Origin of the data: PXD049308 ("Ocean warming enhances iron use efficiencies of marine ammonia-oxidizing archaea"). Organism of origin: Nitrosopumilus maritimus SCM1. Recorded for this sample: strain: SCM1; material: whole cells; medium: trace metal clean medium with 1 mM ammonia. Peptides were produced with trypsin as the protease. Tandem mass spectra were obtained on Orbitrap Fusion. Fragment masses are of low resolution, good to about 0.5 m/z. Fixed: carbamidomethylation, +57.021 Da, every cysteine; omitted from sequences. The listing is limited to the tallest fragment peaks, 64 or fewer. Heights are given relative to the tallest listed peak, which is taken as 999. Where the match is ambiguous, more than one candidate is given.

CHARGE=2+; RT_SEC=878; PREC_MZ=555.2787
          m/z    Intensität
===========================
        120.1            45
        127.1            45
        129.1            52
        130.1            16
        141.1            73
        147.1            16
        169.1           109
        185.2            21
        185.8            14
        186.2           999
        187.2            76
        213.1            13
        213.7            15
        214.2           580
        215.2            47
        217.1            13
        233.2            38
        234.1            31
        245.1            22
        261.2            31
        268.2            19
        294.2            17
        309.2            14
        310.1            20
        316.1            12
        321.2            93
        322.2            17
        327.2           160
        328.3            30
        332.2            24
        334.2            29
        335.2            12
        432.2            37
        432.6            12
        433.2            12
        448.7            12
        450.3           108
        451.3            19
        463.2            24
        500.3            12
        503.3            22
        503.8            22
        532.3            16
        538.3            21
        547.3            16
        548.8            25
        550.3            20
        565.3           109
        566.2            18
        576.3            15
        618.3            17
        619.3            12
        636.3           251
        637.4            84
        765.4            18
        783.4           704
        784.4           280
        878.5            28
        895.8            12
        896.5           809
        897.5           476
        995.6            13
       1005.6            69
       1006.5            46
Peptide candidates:
#1 NVIFADESSK (99%)
Calculated mass: 1108.5401 Da; Intensity explained: 81%; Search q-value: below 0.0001; Protein match: FeS assembly protein SufD (Nmar_0496, A9A1A6); Protein positions: 184-193; Precursor neutral mass: 1108.543 Da; Order not shown by the fragments: N1-V2, S9-K10
Identified fragments: Imm-F = 120.1; y1-18 = 129.1; a2 = 186.2; b2 = 214.2; y2 = 234.1; y3 = 321.2; b3 = 327.2; y4-18 = 432.2; y4 = 450.3; y4 isotope = 451.3; y5 = 565.3; y5 isotope = 566.2; y6 = 636.3; y6 isotope = 637.4; y7 = 783.4; y7 isotope = 784.4; y8-18 = 878.5; y8 = 896.5; y8 isotope = 897.5